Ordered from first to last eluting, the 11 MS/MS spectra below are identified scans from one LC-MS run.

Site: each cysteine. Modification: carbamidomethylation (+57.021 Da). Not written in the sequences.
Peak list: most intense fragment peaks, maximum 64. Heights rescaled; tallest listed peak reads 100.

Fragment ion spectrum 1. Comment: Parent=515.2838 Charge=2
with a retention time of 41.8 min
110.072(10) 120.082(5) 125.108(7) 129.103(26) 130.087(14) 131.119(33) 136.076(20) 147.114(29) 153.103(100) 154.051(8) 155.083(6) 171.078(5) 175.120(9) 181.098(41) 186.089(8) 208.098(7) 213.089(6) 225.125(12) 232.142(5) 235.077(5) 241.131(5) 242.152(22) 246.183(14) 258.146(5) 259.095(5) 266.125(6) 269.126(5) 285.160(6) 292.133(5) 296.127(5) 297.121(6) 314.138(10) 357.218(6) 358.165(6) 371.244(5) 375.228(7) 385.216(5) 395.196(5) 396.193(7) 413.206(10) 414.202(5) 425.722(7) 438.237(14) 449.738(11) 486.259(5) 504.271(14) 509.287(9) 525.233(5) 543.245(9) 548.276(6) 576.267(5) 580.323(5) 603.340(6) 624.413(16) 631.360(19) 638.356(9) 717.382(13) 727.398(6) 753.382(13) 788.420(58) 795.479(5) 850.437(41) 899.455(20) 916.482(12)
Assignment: IQANVEEVK
How sure: 99%
Mods: none
Elemental formula: C44H76N12O16
Precursor mass error: +2.7 ppm
Intensity explained: 35%
Cleavages seen: 8 of 8
Residues whose order the peaks leave open: none
Labelled peaks: y1 +K = 147.114, y2 +V = 246.183, y3 +E = 375.228, y4 +E = 504.271, y5 +V = 603.340, y6 +N = 717.382, y7 +A = 788.420, y8 +Q = 916.482, b2 +IQ = 242.152, y1-H2O = 129.103, y1-NH3 = 130.087, y3-H2O = 357.218, y4-H2O = 486.259, y8-NH3 = 899.455, y8-H2O^2+ = 449.738, b2-NH3 = 225.125, int(ANV) = 285.160, int(VEE) = 358.165, int(ANVE) = 414.202

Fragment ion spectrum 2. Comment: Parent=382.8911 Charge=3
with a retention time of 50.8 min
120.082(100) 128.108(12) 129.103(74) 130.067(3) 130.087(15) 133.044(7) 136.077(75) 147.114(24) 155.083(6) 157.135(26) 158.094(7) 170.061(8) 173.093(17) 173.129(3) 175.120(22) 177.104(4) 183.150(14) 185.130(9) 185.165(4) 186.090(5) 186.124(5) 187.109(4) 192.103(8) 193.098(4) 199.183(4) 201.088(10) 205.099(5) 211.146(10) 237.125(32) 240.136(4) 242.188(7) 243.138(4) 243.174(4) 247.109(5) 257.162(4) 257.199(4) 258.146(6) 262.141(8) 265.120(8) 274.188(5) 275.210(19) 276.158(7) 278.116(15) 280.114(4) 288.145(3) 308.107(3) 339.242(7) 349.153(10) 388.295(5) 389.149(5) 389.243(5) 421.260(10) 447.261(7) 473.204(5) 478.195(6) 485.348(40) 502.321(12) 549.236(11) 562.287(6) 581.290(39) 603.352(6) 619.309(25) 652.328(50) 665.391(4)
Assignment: AEYNAIPLKK
How sure: 99%
Mods: none
Elemental formula: C53H87N13O15
Precursor mass error: +6.1 ppm
Intensity explained: 36%
Cleavages seen: 7 of 9
Residues whose order the peaks leave open: A1-E2, Y3-N4
Labelled peaks: y1 +K = 147.114, y2 +K = 275.210, y3 +L = 388.295, y4 +P = 485.348, b2 +AE = 201.088, b4 +YN = 478.195, b5 +A = 549.236, y1-H2O = 129.103, y1-NH3 = 130.087, y2-H2O = 257.199, a2 = 173.093, int(PLK) = 339.242, int(YNA) = 349.153, imm. Y = 136.077

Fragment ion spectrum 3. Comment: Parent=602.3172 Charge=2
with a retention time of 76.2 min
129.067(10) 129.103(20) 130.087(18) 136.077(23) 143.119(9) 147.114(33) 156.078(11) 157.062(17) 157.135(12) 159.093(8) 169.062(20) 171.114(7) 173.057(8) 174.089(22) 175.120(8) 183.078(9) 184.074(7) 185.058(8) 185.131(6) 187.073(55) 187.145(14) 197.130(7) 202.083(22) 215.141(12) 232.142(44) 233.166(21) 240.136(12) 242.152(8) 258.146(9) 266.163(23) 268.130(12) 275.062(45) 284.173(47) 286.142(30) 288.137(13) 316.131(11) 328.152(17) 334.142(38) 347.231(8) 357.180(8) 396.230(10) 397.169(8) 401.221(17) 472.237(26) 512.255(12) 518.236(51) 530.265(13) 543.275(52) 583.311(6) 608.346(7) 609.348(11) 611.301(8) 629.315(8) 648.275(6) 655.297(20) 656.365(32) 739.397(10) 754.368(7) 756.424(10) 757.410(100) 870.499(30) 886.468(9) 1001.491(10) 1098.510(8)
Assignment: EGFITIAGMHK
How sure: 99%
Mods: none
Elemental formula: C54H86N14O15S
Precursor mass error: +6.7 ppm
Intensity explained: 51%
Cleavages seen: 8 of 10
Residues whose order the peaks leave open: E1-G2, G8-M9
Labelled peaks: y1 +K = 147.114, y2 +H = 284.173, y4 +GM = 472.237, y5 +A = 543.275, y6 +I = 656.365, y7 +T = 757.410, y8 +I = 870.499, b2 +EG = 187.073, b3 +F = 334.142, y1-H2O = 129.103, y1-NH3 = 130.087, y2-H2O = 266.163, y7-H2O = 739.397, b2-H2O = 169.062, b3-H2O = 316.131, b5-H2O = 530.265, int(AG) = 129.067, int(IA-CO) = 157.135, int(IA) = 185.131, int(IT-CO) = 187.145, int(IT-H2O) = 197.130, int(IT) = 215.141, int(IAG) = 242.152, int(AGMH) = 397.169

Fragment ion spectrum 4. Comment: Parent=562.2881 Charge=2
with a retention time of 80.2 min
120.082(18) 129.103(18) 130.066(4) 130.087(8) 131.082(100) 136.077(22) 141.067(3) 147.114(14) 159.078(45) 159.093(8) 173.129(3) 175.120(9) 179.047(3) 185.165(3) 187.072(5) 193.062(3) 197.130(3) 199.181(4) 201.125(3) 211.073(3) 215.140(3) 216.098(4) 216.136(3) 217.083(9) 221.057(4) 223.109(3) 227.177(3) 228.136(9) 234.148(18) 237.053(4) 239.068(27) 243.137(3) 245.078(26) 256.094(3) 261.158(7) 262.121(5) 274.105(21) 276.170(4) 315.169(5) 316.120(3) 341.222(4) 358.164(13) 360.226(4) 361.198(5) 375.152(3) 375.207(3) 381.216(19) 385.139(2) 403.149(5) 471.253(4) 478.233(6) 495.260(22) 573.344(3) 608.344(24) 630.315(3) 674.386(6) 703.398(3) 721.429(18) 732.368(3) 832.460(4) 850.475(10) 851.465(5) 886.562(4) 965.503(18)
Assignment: SADELLNFSK
How sure: 99%
Mods: none
Elemental formula: C49H78N12O18
Precursor mass error: +5.3 ppm
Intensity explained: 74%
Cleavages seen: 8 of 9
Residues whose order the peaks leave open: S1-A2
Labelled peaks: y1 +K = 147.114, y2 +S = 234.148, y3 +F = 381.216, y4 +N = 495.260, y5 +L = 608.344, y6 +L = 721.429, y7 +E = 850.475, y8 +D = 965.503, b2 +SA = 159.078, b3 +D = 274.105, b4 +E = 403.149, y1-H2O = 129.103, y1-NH3 = 130.087, y2-H2O = 216.136, y4-NH3 = 478.233, y7-H2O = 832.460, b2-H2O = 141.067, b3-H2O = 256.094, b4-H2O = 385.139, a2 = 131.082, a4 = 375.152, int(AD) = 187.072, int(LL-CO) = 199.181, int(EL-CO) = 215.140, int(DE-CO) = 217.083, int(LL) = 227.177, int(LN) = 228.136, int(EL) = 243.137, int(DE) = 245.078, int(NF) = 262.121, int(LLN) = 341.222, int(DEL) = 358.164, int(LNF) = 375.207, imm. F = 120.082

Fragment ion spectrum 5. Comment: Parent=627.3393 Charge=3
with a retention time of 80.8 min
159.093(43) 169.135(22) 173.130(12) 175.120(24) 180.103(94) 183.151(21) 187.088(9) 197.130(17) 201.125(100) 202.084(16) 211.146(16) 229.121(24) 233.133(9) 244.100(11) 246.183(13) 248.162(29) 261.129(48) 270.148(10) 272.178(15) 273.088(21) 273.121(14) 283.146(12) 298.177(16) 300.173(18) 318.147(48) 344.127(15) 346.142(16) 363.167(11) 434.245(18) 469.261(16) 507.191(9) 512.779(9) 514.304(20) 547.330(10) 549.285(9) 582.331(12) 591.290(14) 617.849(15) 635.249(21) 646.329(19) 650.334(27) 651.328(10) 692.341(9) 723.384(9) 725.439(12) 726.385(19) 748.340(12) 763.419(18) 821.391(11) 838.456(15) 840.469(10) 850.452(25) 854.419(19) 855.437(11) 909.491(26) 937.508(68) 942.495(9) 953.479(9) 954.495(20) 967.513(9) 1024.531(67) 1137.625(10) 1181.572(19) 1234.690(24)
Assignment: LM(+15.99)ISGGAPLSPDTHLQVK
How sure: 90%
Mods: oxidation on M2
Elemental formula: C82H138N22O26S
Precursor mass error: +4.6 ppm
Intensity explained: 26%
Cleavages seen: 8 of 17
Residues whose order the peaks leave open: L1-M2, I3-A7, T13-Q16, V17-K18
Labelled peaks: y2 +VK = 246.183, y6 = 725.439, y7 +D = 840.469, y8 +P = 937.508, y8^2+ = 469.261, y9^2+ +S = 512.779, y10 +L = 1137.625, y11 +P = 1234.690, y11^2+ = 617.849, b2 +LM(+15.99) = 261.129, b7 = 646.329, b2-CH4SO = 197.130, b7-CH4SO = 582.331, b9-H2O = 838.456, a2 = 233.133, int(SGG) = 202.084, int(SGGA) = 273.121, int(PLS) = 298.177, int(PDTHLQ) = 692.341

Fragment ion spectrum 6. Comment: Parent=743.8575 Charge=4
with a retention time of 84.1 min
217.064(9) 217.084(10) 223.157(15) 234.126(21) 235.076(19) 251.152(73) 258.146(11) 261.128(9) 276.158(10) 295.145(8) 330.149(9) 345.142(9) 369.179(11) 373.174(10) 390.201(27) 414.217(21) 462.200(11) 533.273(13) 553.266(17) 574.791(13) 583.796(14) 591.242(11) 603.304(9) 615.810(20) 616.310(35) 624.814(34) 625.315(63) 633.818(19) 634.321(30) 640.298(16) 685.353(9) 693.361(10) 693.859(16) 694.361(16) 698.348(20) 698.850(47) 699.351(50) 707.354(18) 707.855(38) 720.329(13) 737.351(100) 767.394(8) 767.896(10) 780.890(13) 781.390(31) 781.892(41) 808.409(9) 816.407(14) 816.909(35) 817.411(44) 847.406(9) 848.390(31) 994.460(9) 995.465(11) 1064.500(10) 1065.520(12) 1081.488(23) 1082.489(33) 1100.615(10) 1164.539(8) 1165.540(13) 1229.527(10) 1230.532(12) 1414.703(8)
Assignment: LHYIGHSQGATTFFALM(+15.99)SEQPSYNEK
How sure: 99%
Mods: oxidation on M17
Elemental formula: C133H194N34O42S
Precursor mass error: +6.7 ppm
Intensity explained: 43%
Cleavages seen: 14 of 25
Residues whose order the peaks leave open: L1-H2, I4-S7, Q8-T12, L16-M17, E19-Q20, E25-K26
Labelled peaks: y2 +EK = 276.158, y3 +N = 390.201, y4 +Y = 553.266, y5 +S = 640.298, y6 +P = 737.351, y6^2+ = 369.179, y8 +EQ = 994.460, y9 +S = 1081.488, b2 +LH = 251.152, b3 +Y = 414.217, b7 = 808.409, b12^2+ = 633.818, b13^2+ +F = 707.354, b14^2+ +F = 780.890, b15^2+ +A = 816.407, y2-H2O = 258.146, y3-NH3 = 373.174, y6-NH3 = 720.329, y7-H2O = 847.406, y7-NH3 = 848.390, b12-H2O^2+ = 624.814, b13-H2O^2+ = 698.348, a2 = 223.157, int(SEQ) = 345.142, int(PSYN) = 462.200, int(PSYNE) = 591.242, y8 M+1 = 995.465

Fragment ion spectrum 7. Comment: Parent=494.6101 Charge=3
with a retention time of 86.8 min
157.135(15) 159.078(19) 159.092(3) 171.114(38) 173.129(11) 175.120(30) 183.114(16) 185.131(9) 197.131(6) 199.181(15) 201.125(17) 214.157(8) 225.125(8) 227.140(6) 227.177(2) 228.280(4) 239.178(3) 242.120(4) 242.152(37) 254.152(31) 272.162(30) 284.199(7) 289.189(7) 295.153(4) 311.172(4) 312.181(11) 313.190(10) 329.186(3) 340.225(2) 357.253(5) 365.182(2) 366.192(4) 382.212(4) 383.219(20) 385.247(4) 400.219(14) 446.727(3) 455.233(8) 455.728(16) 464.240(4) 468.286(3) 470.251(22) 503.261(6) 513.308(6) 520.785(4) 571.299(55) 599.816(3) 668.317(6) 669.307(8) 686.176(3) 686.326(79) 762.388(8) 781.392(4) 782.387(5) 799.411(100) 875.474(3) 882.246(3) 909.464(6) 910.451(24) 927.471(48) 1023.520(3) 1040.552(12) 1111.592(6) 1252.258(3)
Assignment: GLISALQLDTSAHR
How sure: 99%
Mods: none
Elemental formula: C63H108N20O21
Precursor mass error: +5.8 ppm
Intensity explained: 87%
Cleavages seen: 12 of 13
Residues whose order the peaks leave open: G1-L2
Labelled peaks: y1 +R = 175.120, y2 +H = 312.181, y3 +A = 383.219, y4 +S = 470.251, y5 +T = 571.299, y6 +D = 686.326, y7 +L = 799.411, y8 +Q = 927.471, y8^2+ = 464.240, y9 +L = 1040.552, y9^2+ = 520.785, y10 +A = 1111.592, y11^2+ +S = 599.816, b2 +GL = 171.114, b3 +I = 284.199, y2-NH3 = 295.153, y3-NH3 = 366.192, y6-H2O = 668.317, y7-NH3 = 782.387, y8-H2O = 909.464, y8-NH3 = 910.451, y8-H2O^2+ = 455.233, y8-NH3^2+ = 455.728, y9-NH3 = 1023.520, int(AL-CO) = 157.135, int(SA) = 159.078, int(IS-CO) = 173.129, int(IS-H2O) = 183.114, int(AL) = 185.131, int(LI-CO) = 199.181, int(IS) = 201.125, int(LQ-CO) = 214.157, int(LI) = 227.177, int(LQ) = 242.152, int(ISA-H2O) = 254.152, int(ISA) = 272.162, int(ALQ) = 313.190, int(LISA) = 385.247, int(SALQ) = 400.219

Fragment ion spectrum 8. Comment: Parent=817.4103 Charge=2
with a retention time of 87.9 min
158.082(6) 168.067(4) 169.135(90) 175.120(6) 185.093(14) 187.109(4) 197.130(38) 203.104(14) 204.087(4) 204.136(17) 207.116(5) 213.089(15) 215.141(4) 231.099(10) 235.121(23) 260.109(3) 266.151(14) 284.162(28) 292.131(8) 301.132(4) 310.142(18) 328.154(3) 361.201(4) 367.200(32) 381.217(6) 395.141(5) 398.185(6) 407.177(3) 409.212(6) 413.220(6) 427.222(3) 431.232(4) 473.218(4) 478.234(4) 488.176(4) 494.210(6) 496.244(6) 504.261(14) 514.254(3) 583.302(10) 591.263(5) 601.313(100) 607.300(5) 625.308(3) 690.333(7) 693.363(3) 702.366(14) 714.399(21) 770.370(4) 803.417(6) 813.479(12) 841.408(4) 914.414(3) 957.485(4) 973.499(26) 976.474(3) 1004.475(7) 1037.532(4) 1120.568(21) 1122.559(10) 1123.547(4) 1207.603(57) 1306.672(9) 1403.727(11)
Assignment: ETPVSFCVLPHYGK
How sure: 99%
Mods: only the fixed ones
Elemental formula: C75H112N18O21S
Precursor mass error: +5.5 ppm
Intensity explained: 81%
Cleavages seen: 10 of 13
Residues whose order the peaks leave open: E1-T2, C7-V8, G13-K14
Labelled peaks: y2 +GK = 204.136, y3 +Y = 367.200, y4 +H = 504.261, y5 +P = 601.313, y6 +L = 714.399, y8 +CV = 973.499, y9 +F = 1120.568, y10 +S = 1207.603, y11 +V = 1306.672, y12 +P = 1403.727, y12^2+ = 702.366, b2 +ET = 231.099, b3 +P = 328.154, b4 +V = 427.222, b5 +S = 514.254, y2-NH3 = 187.109, y12-H2O^2+ = 693.363, b2-H2O = 213.089, b3-H2O = 310.142, b4-H2O = 409.212, b5-H2O = 496.244, b11-H2O^2+ = 625.308, a2 = 203.104, int(PV-CO) = 169.135, int(PV) = 197.130, int(PH) = 235.121, int(CV) = 260.109, int(PVS-H2O) = 266.151, int(PVS) = 284.162, int(HY) = 301.132, int(SFC) = 395.141, int(PHY) = 398.185, int(FCV) = 407.177, int(PVSF) = 431.232, int(VSFC) = 494.210, int(PVSFC) = 591.263, int(PVSFCV) = 690.333

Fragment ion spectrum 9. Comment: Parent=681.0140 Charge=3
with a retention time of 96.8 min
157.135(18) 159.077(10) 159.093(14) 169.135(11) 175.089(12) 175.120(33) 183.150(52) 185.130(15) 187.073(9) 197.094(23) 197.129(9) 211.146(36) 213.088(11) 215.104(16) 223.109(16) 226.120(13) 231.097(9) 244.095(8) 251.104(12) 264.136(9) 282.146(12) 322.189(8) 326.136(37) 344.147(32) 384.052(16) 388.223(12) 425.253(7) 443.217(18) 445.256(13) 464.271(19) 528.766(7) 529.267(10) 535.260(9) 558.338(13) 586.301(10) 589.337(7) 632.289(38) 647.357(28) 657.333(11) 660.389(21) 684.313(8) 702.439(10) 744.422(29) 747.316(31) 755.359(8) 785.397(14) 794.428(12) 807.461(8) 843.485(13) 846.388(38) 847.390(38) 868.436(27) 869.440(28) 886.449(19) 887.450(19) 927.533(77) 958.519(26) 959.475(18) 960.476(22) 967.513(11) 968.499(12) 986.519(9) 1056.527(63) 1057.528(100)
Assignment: LATYHAQTVPLVDYYMR
How sure: 99%
Mods: none
Elemental formula: C94H141N23O26S
Precursor mass error: +3.1 ppm
Intensity explained: 36%
Cleavages seen: 12 of 16
Residues whose order the peaks leave open: L1-A2, T3-H5
Labelled peaks: y1 +R = 175.120, y4 +YYM = 632.289, y5 +D = 747.316, y6 +V = 846.388, y7 +L = 959.475, y8 +P = 1056.527, y8^2+ = 528.766, b2 +LA = 185.130, b5 +TYH = 586.301, b6 +A = 657.333, b7 +Q = 785.397, b8 +T = 886.449, b15^2+ = 868.436, y14-H2O^2+ = 869.440, b9-H2O = 967.513, b9-NH3 = 968.499, a2 = 157.135, y6 M+1 = 847.390, b8 M+1 = 887.450, y7 M+1 = 960.476

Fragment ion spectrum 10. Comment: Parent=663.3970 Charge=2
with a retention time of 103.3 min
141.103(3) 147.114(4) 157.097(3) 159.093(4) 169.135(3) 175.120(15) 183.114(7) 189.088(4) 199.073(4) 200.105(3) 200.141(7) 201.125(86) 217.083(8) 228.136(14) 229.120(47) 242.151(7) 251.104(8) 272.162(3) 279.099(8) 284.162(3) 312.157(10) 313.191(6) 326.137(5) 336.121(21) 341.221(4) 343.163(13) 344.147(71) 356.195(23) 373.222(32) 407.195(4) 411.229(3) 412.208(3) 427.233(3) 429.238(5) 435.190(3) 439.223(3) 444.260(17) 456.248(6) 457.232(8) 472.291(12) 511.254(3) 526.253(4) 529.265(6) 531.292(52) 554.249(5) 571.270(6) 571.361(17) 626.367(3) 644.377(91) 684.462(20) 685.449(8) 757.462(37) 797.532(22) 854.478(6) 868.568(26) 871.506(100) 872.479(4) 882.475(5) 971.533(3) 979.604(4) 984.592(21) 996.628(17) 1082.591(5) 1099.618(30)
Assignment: DTIQALIVVPTR
How sure: 99%
Mods: none
Elemental formula: C59H104N16O18
Precursor mass error: +6.0 ppm
Intensity explained: 21%
Cleavages seen: 8 of 11
Residues whose order the peaks leave open: D1-T2, P10-T11
Labelled peaks: y1 +R = 175.120, y3 +PT = 373.222, y4 +V = 472.291, y5 +V = 571.361, y7 +LI = 797.532, y8 +A = 868.568, y9 +Q = 996.628, b2 +DT = 217.083, b5 +IQA = 529.265, y3-NH3 = 356.195, y9-NH3 = 979.604, b2-H2O = 199.073, b3-H2O = 312.157, b5-H2O = 511.254, a2 = 189.088, int(IQA) = 313.191

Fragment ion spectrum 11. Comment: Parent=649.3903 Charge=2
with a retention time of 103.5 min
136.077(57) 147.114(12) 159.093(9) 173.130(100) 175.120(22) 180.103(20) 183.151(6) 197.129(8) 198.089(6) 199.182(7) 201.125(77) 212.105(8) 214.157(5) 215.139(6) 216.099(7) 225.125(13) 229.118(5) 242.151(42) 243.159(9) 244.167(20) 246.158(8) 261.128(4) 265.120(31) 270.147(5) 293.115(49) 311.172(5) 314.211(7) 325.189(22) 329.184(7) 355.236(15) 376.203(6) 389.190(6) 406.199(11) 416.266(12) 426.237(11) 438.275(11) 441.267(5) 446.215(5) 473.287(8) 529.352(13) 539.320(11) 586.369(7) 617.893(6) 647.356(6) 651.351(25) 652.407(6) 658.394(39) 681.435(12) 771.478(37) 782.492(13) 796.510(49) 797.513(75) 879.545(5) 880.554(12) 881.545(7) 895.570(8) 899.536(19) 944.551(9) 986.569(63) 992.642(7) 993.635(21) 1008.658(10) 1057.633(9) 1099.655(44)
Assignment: LQLM(+15.99)PILGQLR
How sure: 90%
Mods: oxidation on M4
Elemental formula: C58H104N16O15S
Precursor mass error: +5.6 ppm
Intensity explained: 16%
Cleavages seen: 7 of 10
Residues whose order the peaks leave open: L1-Q2, P5-I6, Q9-L10
Labelled peaks: y1 +R = 175.120, y3 +QL = 416.266, y4 +G = 473.287, y5 +L = 586.369, y7 +PI = 796.510, b2 +LQ = 242.151, b3 +L = 355.236, y8-CH4SO = 879.545, b2-NH3 = 225.125, b4-CH4SO = 438.275, a2 = 214.157

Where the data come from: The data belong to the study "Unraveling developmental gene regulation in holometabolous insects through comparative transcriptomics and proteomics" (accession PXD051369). Source species: Bombyx mori. Sample details: material: whole animal; time: egg, freshly laid (white); stage: egg. The peptides result from digestion with trypsin. The instrument was Orbitrap Exploris 480, and the fragmentation method was HCD.